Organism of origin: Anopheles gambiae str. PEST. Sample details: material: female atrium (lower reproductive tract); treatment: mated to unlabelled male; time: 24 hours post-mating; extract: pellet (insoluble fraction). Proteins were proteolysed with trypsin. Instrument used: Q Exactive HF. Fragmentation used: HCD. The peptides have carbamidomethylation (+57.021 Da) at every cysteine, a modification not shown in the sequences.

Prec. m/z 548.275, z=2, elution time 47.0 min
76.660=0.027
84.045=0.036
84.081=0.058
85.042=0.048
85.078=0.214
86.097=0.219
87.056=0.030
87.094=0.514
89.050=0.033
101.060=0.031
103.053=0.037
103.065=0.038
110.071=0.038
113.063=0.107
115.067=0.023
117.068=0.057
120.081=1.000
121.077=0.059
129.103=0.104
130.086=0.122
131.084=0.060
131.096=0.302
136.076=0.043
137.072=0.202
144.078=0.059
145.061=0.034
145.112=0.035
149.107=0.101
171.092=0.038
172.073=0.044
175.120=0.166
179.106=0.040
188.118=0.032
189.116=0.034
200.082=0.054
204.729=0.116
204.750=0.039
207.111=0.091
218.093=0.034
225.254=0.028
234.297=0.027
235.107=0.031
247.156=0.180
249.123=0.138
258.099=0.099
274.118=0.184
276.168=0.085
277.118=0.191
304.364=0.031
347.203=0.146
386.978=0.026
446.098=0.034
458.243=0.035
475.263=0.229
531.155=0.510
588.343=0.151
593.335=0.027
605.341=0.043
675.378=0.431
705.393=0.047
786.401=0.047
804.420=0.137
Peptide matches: {"GSFESLQATR": "high"}
Modifications: none; Chemical formula: C46H74N14O17; Intensity explained: 47%; Source protein: AGAP007041-PA (1270061, Q7QIS4); Location: 341-350; Order not shown by the fragments: G1-S2
Peak identities:
76.660=0.027 ?
84.045=0.036 imm E-H2O
84.081=0.058 ?
85.042=0.048 ?
85.078=0.214 ?
86.097=0.219 imm L/I
87.056=0.030 ?
87.094=0.514 ?
89.050=0.033 ?
101.060=0.031 ?
103.053=0.037 ?
103.065=0.038 ?
110.071=0.038 ?
113.063=0.107 ?
115.067=0.023 ?
117.068=0.057 a2
120.081=1.000 imm F
121.077=0.059 ?
129.103=0.104 ?
130.086=0.122 ?
131.084=0.060 ?
131.096=0.302 ?
136.076=0.043 ?
137.072=0.202 ?
144.078=0.059 ?
145.061=0.034 b2
145.112=0.035 ?
149.107=0.101 ?
171.092=0.038 ?
172.073=0.044 ?
175.120=0.166 y1
179.106=0.040 ?
188.118=0.032 ?
189.116=0.034 ?
200.082=0.054 ?
204.729=0.116 ?
204.750=0.039 ?
207.111=0.091 internal SF-CO
218.093=0.034 ?
225.254=0.028 ?
234.297=0.027 ?
235.107=0.031 internal SF
247.156=0.180 ?
249.123=0.138 internal FE-CO
258.099=0.099 ?
274.118=0.184 b3-H2O
276.168=0.085 y2
277.118=0.191 internal FE
304.364=0.031 ?
347.203=0.146 y3
386.978=0.026 ?
446.098=0.034 ?
458.243=0.035 y4-NH3
475.263=0.229 y4
531.155=0.510 ?
588.343=0.151 y5
593.335=0.027 ?
605.341=0.043 ?
675.378=0.431 y6
705.393=0.047 ?
786.401=0.047 y7-H2O
804.420=0.137 y7